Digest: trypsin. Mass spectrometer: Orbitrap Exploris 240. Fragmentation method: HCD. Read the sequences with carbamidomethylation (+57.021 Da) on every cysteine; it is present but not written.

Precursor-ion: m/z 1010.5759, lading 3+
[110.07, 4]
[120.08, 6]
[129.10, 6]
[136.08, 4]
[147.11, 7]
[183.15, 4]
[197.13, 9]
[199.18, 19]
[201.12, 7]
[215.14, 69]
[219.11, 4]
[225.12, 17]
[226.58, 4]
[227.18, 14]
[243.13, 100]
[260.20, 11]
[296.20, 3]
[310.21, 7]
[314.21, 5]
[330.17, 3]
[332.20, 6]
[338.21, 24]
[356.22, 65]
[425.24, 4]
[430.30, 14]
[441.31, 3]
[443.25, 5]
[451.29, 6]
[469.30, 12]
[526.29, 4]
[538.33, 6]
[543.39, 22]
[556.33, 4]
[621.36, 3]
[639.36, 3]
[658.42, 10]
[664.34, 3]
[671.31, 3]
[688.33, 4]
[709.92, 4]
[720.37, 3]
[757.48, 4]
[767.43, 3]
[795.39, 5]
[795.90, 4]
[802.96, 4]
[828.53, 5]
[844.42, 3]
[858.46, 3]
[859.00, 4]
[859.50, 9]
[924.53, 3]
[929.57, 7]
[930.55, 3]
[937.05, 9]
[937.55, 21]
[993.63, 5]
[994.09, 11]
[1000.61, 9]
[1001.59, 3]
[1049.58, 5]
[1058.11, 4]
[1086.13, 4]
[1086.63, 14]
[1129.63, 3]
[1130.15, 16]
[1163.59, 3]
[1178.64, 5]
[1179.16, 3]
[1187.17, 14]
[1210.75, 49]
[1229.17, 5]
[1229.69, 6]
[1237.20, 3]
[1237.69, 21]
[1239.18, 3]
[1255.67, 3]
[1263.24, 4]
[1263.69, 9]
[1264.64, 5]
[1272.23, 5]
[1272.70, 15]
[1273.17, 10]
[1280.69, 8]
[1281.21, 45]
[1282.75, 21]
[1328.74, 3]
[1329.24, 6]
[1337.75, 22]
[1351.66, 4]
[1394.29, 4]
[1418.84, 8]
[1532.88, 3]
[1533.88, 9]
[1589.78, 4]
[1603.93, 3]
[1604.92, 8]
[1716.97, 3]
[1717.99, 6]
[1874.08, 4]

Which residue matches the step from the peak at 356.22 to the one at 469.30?
That is a gap of 113.08, so it matches leucine or isoleucine (L/I) (residue mass 113.08).

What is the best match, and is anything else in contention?
- EIILSTNSGQIGVLAN[+0.9840]HAPIATAVDIGILK: 0.99

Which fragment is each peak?
y(1) at 147.11, y(2) at 260.20, y(4) at 430.30, y(5) at 543.39, y(6) at 658.42, y(7) at 757.48, y(8) at 828.53, y(9) at 929.57, y(10) at 1000.61, y(12) at 1210.75, y(14) at 1418.84, y(14)^2 at 709.92, y(15) at 1533.88, y(15)^2 at 767.43, y(16) at 1604.92, y(16)^2 at 802.96, y(17) at 1717.99, y(17)^2 at 859.50, y(19) at 1874.08, y(19)^2 at 937.55, y(20)^2 at 994.09, y(21)^2 at 1058.11, y(22)^2 at 1086.63, y(23)^2 at 1130.15, y(24)^2 at 1187.17, y(25)^2 at 1237.69, y(26)^2 at 1281.21, y(27)^2 at 1337.75, y(28)^2 at 1394.29, b(2) at 243.13, b(3) at 356.22, b(4) at 469.30, b(5) at 556.33, b(8) at 858.46, y(1)-H2O at 129.10, y(24)-NH3^2 at 1178.64, y(25)-NH3^2 at 1229.17, y(26)-NH3^2 at 1272.70, y(27)-H2O^2 at 1328.74, y(27)-NH3^2 at 1329.24, b(2)-H2O at 225.12, b(3)-H2O at 338.21, b(4)-H2O at 451.29, b(5)-H2O at 538.33, b(6)-H2O at 639.36, a(2) at 215.14, a(4) at 441.31, internal-II-CO at 199.18, internal-LS at 201.12, internal-II at 227.18, internal-ILS-H2O at 296.20, internal-ILS at 314.21, imm H at 110.07

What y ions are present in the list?
y1, y2, y4, y5, y6, y7, y8, y9, y10, y12, y14, y15, y16, y17, y19, y20, y21, y22, y23, y24, y25, y26, y27 and y28.